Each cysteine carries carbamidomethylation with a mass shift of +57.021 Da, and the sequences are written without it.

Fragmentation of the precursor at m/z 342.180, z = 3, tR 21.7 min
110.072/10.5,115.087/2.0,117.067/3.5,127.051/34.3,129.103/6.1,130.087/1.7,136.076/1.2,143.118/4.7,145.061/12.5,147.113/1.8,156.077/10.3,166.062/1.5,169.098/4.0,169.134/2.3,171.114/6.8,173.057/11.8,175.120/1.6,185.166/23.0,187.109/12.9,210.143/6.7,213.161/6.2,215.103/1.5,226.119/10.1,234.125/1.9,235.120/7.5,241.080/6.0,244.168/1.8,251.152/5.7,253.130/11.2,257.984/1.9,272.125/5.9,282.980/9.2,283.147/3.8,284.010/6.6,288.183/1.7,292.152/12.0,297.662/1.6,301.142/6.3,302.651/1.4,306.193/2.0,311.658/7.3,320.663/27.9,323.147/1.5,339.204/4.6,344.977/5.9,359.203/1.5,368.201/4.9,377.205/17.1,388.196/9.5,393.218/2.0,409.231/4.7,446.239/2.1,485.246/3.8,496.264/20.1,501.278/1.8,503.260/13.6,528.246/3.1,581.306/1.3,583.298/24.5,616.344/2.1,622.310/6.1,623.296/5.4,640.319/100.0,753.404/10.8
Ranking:
* GDVLGSSRPH: confident
PTMs: none
Formula: C42H69N15O15
Protein's organism: Homo sapiens
Residues the ladder does not order: G1-D2
Matched peaks:
110.072/10.5 (imm H),115.087/2.0 (unknown),117.067/3.5 (unknown),127.051/34.3 (unknown),129.103/6.1 (unknown),130.087/1.7 (unknown),136.076/1.2 (unknown),143.118/4.7 (LG-CO internal),145.061/12.5 (a2),147.113/1.8 (unknown),156.077/10.3 (y1),166.062/1.5 (unknown),169.098/4.0 (unknown),169.134/2.3 (unknown),171.114/6.8 (LG internal),173.057/11.8 (b2),175.120/1.6 (unknown),185.166/23.0 (VL-CO internal),187.109/12.9 (DV-CO internal),210.143/6.7 (unknown),213.161/6.2 (VL internal),215.103/1.5 (DV internal),226.119/10.1 (unknown),234.125/1.9 (unknown),235.120/7.5 (y2-H2O),241.080/6.0 (unknown),244.168/1.8 (unknown),251.152/5.7 (unknown),253.130/11.2 (y2),257.984/1.9 (unknown),272.125/5.9 (b3),282.980/9.2 (unknown),283.147/3.8 (y5-H2O++),284.010/6.6 (unknown),288.183/1.7 (unknown),292.152/12.0 (y5++),297.662/1.6 (unknown),301.142/6.3 (unknown),302.651/1.4 (unknown),306.193/2.0 (unknown),311.658/7.3 (y6-H2O++),320.663/27.9 (y6++),323.147/1.5 (unknown),339.204/4.6 (unknown),344.977/5.9 (unknown),359.203/1.5 (unknown),368.201/4.9 (y7-H2O++),377.205/17.1 (y7++),388.196/9.5 (GSSR internal),393.218/2.0 (unknown),409.231/4.7 (y3),446.239/2.1 (unknown),485.246/3.8 (unknown),496.264/20.1 (y4),501.278/1.8 (unknown),503.260/13.6 (unknown),528.246/3.1 (unknown),581.306/1.3 (unknown),583.298/24.5 (y5),616.344/2.1 (unknown),622.310/6.1 (y6-H2O),623.296/5.4 (y6-NH3),640.319/100.0 (y6),753.404/10.8 (y7)

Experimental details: The biological source of the sample is Homo sapiens. Fragmented using HCD.